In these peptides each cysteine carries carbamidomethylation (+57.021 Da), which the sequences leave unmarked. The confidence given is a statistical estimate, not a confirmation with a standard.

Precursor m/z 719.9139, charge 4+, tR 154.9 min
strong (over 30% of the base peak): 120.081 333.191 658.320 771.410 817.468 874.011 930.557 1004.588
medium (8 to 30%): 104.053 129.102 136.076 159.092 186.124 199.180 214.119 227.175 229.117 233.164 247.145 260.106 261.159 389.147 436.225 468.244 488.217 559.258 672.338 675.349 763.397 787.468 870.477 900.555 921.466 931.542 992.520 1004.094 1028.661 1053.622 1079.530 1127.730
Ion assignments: 120.081 -> imm(F); 817.468 -> y13^2; 874.011 -> y14^2; 1004.588 -> y16^2 iso1; 658.320 -> b6; 333.191 -> y2; 930.557 -> y15^2; 771.410 -> b7; 1004.094 -> y16^2; 136.076 -> imm(Y); 233.164 -> internal FI-CO; 1028.661 -> y8; 129.102 -> y1-H2O; 488.217 -> b4; 870.477 -> b8; 261.159 -> internal FI; 1127.730 -> y9; 260.106 -> b2; 199.180 -> internal II-CO; 1053.622 -> y17^2; 159.092 -> imm(W); 247.145 -> internal VF; 389.147 -> internal CLD; 227.175 -> internal II; 229.117 -> internal LD
Putative peptide: VCLDVAIVFIIYDEVVKLLNKVWK
Assignment confidence: secure
Theoretical neutral mass: 2875.6285 Da; Cleavages seen: 11 of 23; From protein: Tricarboxylate transport protein, mitochondrial (Slc25a1, Q8JZU2); Position in protein: 286-309; Precursor neutral mass: 2875.626 Da
Likely also present: NVVSQFVSSMSASADVLAMSK/3 at m/z 720.02, with 214.119 -> b2; 436.225 -> y4; 675.349 -> b6; 763.397 -> y7; 921.466 -> y9

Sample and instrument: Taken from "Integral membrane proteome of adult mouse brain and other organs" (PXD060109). Sample species: Mus musculus. Sample conditions: genotype: wild type; material: kidney; extract: integral membrane fraction (carbonate-extracted); time: adult. The peptides come from proteins digested with trypsin.